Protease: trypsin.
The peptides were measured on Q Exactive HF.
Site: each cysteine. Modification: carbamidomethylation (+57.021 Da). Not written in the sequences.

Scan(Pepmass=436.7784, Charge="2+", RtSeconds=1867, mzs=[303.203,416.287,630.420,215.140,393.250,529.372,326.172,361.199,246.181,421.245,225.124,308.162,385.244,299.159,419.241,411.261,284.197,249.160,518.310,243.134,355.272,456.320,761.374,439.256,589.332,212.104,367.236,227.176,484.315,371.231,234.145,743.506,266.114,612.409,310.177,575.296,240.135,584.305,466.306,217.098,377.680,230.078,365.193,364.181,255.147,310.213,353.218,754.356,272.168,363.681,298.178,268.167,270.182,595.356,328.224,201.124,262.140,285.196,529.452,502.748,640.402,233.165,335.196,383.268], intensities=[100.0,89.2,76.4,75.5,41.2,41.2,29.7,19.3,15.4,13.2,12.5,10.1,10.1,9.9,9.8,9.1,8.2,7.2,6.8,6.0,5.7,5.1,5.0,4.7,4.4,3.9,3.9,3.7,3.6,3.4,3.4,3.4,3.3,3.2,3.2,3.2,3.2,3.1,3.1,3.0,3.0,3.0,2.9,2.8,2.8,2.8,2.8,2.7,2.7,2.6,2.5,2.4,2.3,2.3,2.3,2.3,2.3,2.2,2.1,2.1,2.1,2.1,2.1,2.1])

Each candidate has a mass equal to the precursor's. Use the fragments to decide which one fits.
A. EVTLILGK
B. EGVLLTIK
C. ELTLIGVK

C, that is, ELTLIGVK.

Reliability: confident
Matched peaks:
246.18 → y2
303.20 → y3
416.29 → y4
529.37 → y5
630.42 → y6
743.51 → y7
243.13 → b2
612.41 → y6-H2O
225.12 → b2-H2O
326.17 → b3-H2O
439.26 → b4-H2O
215.14 → a2
227.18 → internal LI
270.18 → internal IGV
284.20 → internal LIG
310.21 → internal LTL-H2O
328.22 → internal LTL
383.27 → internal LIGV
385.24 → internal TLIG